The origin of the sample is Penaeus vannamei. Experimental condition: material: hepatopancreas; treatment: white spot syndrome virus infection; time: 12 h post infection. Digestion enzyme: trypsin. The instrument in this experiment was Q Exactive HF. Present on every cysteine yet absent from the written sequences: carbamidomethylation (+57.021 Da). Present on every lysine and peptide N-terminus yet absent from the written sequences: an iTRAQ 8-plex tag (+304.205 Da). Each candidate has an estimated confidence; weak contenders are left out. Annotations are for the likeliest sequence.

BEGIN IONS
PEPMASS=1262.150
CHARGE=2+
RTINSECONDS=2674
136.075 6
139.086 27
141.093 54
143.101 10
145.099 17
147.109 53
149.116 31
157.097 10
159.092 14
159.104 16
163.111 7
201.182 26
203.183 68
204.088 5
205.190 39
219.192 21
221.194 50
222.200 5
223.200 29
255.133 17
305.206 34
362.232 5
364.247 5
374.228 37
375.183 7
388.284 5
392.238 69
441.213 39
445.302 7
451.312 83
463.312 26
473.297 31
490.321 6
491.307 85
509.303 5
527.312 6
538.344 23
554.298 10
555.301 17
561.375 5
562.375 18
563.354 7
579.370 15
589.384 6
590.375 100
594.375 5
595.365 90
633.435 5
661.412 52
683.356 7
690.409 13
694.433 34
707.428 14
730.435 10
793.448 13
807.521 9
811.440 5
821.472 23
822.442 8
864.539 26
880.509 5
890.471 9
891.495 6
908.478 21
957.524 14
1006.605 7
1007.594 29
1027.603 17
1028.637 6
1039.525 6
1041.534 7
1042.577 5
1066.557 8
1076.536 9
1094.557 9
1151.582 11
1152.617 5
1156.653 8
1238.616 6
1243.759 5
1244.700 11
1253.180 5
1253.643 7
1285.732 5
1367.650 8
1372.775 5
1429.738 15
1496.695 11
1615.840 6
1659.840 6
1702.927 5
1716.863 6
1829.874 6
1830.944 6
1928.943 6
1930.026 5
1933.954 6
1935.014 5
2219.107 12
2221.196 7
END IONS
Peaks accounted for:
| m/z | ion |
|---|---|
| 136.08 | imm. Y |
| 157.10 | internal VG |
| 159.09 | imm. W |
| 364.25 | a1 |
| 392.24 | b1 |
| 451.31 | y1 |
| 463.31 | a2 |
| 473.30 | b2-H2O |
| 491.31 | b2 |
| 538.34 | y2 |
| 590.38 | b3 |
| 595.37 | y3 |
| 661.41 | b4 |
| 694.43 | y4 |
| 807.52 | y5 |
| 864.54 | y6 |
| 890.47 | b6-H2O |
| 908.48 | b6 |
| 1027.60 | y7 |
| 1066.56 | a7 |
| 1076.54 | b7-H2O |
| 1094.56 | b7 |
| 1151.58 | b8 |
| 1156.65 | y8 |
| 1238.62 | b9 |
| 1253.64 | parent-NH3 2+ |
| 1367.65 | b10 |
| 1429.74 | y11 |
| 1496.70 | b11 |
| 1615.84 | y12 |
| 1829.87 | b14 |
| 1928.94 | b15 |
| 1933.95 | y15 |
Top candidate: SVVACSWGSEEYGLVGSK
Chance of being right: 99%
Also possible: none
Theoretical neutral mass: 2522.2936 Da; Bond coverage: 16 of 17; From protein: Aminopeptidase NAALADL1 (C7M84_003070, A0A423TP75); Protein positions: 392-409; Observed mass: 2522.285 Da